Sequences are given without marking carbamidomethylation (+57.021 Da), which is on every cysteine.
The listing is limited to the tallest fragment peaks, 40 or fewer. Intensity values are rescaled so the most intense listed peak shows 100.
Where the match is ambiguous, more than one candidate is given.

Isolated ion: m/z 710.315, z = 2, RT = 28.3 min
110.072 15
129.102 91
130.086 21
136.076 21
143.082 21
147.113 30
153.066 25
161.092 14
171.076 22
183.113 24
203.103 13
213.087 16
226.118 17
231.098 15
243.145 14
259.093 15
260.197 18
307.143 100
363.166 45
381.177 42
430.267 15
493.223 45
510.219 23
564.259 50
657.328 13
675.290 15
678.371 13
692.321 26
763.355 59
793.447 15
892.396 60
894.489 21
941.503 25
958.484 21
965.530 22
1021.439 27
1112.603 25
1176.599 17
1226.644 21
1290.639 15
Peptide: [Gln->pyro-Glu]-QVSTEEAQAWCK
Certainty: 0.99
PTMs: cyclisation to pyroglutamate on the N-terminus
Elemental formula: C60H90N16O22S
Calculated mass: 1418.6136 Da
Order taken from the database: Q1-T4
Annotation: 307.143 (y2) | 129.102 (y1-H2O) | 892.396 (y7) | 763.355 (y6) | 564.259 (y4) | 493.223 (y3) | 381.177 (b4-H2O) | 147.113 (y1) | 1021.439 (y8) | 692.321 (y5) | 183.113 (a2) | 510.219 (b5-H2O) | 130.086 (y1-NH3) | 213.087 (internal TE-H2O) | 675.290 (y5-NH3) | 259.093 (internal EE) | 231.098 (internal TE) | 203.103 (internal TE-CO)

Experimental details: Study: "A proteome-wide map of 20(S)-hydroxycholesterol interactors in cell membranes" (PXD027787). Organism of origin: Mus musculus. Sample conditions: strain: NIH3T3; material: cell lysate; extract: biotinylated 20(S)-hydroxycholesterol probe pulldown. Proteolytic enzyme: trypsin. The fragmentation method was HCD.